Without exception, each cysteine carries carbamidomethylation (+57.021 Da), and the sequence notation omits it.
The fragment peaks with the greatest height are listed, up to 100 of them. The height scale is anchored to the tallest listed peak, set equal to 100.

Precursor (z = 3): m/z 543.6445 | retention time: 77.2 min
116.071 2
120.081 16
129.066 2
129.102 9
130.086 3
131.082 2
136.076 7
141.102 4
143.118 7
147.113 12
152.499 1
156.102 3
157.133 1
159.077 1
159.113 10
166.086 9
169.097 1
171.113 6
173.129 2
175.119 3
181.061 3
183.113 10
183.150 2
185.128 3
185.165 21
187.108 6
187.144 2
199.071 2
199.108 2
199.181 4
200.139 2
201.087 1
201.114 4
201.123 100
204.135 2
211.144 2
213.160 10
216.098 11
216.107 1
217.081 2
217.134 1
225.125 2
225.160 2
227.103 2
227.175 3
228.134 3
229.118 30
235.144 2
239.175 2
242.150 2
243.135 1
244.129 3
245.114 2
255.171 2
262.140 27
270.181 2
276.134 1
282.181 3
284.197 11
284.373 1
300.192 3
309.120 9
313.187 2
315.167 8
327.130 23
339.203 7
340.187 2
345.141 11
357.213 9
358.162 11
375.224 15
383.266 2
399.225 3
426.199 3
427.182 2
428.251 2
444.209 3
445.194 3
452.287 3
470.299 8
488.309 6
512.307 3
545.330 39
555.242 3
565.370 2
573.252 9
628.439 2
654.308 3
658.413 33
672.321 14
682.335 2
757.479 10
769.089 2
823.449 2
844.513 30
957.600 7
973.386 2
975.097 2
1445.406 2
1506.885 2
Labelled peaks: 129.102 y1-18; 130.086 y1-17; 143.118 internal-IG-28; 147.113 y1; 159.113 internal-SV-28; 169.097 internal-SV-18; 171.113 internal-IG; 185.165 internal-VL-28; 187.108 internal-SV; 199.071 internal-ES-18; 199.181 internal-LI-28; 200.139 internal-QV-28; 201.123 a2; 213.160 internal-VL; 216.098 internal-SQ; 217.081 internal-ES; 225.125 internal-IE-18; 227.175 internal-LI; 228.134 internal-QV; 229.118 b2; 243.135 internal-IE; 244.129 y2-18; 245.114 y2-17; 262.140 y2; 270.181 internal-VIG; 282.181 internal-VLS-18; 284.197 internal-IGL; 300.192 internal-VLS; 315.167 internal-SQV; 327.130 internal-ESQ-18; 345.141 internal-ESQ; 357.213 y3-18; 358.162 b3; 375.224 y3; 383.266 internal-VIGL; 399.225 internal-GLID; 427.182 b4-18; 428.251 internal-SQVL; 444.209 internal-ESQV; 445.194 b4; 470.299 y4-18; 488.309 y4; 545.330 y5; 555.242 b5-18; 573.252 b5; 654.308 b6-18; 658.413 y6; 672.321 b6; 757.479 y7; 844.513 y8; 957.600 y9
First choice: DIESQVLSVIGLIDK
Certainty: very high, 99%
Other candidates: none
Calculated monoisotopic mass: 1627.9033 Da; Precursor error: +5.2 ppm; From protein: Uncharacterized protein (VSAL_II0815, B6ES83); Species: Aliivibrio salmonicida; Measured neutral mass: 1627.912 Da

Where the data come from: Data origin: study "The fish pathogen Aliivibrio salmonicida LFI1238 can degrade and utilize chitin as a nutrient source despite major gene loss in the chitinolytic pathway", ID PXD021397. This sample is of Aliivibrio salmonicida LFI1238 origin. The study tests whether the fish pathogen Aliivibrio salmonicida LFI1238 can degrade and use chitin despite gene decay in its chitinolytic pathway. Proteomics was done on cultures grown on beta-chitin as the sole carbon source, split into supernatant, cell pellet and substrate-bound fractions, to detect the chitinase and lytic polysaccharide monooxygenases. Conditions of this sample: strain: LFI1238; medium: minimal medium with 1% beta-chitin as sole carbon source; time: mid-exponential phase. Digestion was done with trypsin. The fragmentation method was HCD, and the measurements were made on Q Exactive.